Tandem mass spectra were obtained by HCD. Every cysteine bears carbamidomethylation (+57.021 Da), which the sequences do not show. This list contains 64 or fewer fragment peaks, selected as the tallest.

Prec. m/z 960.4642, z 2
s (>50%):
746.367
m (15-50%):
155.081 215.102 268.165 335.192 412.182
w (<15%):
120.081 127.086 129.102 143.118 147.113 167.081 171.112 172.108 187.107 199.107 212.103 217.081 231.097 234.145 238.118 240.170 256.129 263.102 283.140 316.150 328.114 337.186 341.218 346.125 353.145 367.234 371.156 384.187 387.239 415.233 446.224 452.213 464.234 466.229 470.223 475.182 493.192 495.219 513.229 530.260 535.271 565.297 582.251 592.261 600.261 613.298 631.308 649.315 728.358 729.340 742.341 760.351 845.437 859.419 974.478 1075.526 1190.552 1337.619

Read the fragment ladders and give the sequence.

Converting the precursor at m/z 960.4642 (2+) to neutral mass gives 1918.914 Da.

For the y series, read from the C-terminus and start from water plus a proton (19.018):
y1 147.113: +128.095 = K
y2 234.145: +87.032 = S
y3 335.192: +101.047 = T
y4 464.234: +129.042 = E
y5 535.271: +71.037 = A
y6 649.315: +114.044 = N
y7 746.367: +97.052 = P
y8 845.437: +99.070 = V
y9 974.478: +129.041 = E
y10 1075.526: +101.048 = T
y11 1190.552: +115.026 = D
y12 1337.619: +147.067 = F
The gap from the last y ion to the whole peptide (MH+) is 582.30, which corresponds to an unread stretch

The b ions, taken from the N-terminus, build up from a proton (1.007):
b2 215.102: +214.095 = a mass that would fit D + V
b3 316.150: +101.048 = T
b5 470.223: +154.073 = a mass that would fit G + P

Joining the ladders at b 470.223 and y 1337.619: 113.09 = L/I

Sequence with mass gaps: [gap 214.095]T[gap 154.073]LFDTEVPNAETSK. L stands for leucine or isoleucine, which have the same mass.

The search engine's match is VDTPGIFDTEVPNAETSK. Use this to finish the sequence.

214.095 = VD (calculated 214.095)
154.073 = PG (calculated 154.074)
Peptide mass: 1918.916 Da (calculated).

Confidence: 99%
Peak annotations: 746.367 -> y7, 155.081 -> PG internal, 268.165 -> PGI internal, 215.102 -> b2, 412.182 -> PNAE internal, 335.192 -> y3, 530.260 -> PGIFD internal, 845.437 -> y8, 283.140 -> PNA internal, 212.103 -> PN internal, 256.129 -> TPG internal, 728.358 -> y7-H2O, 535.271 -> y5, 464.234 -> y4, 1075.526 -> y10, 234.145 -> y2, 452.213 -> b5-H2O, 513.229 -> PNAET internal, 415.233 -> PGIF internal, 1190.552 -> y11, 238.118 -> TPG-H2O internal, 316.150 -> b3, 1337.619 -> y12, 217.081 -> DT internal, 147.113 -> y1, 729.340 -> y7-NH3, 129.102 -> y1-H2O, 371.156 -> DTPG internal, 120.081 -> imm(F), 187.107 -> a2, 493.192 -> FDTE internal, 974.478 -> y9, 649.315 -> y6, 231.097 -> TE internal, 127.086 -> PG-CO internal, 171.112 -> GI internal, 565.297 -> b6-H2O, 143.118 -> GI-CO internal, 199.107 -> TP internal, 600.261 -> PNAETS internal, 446.224 -> y4-H2O, 346.125 -> DTE internal, 631.308 -> y6-H2O, 263.102 -> FD internal, 470.223 -> b5, 328.114 -> DTE-H2O internal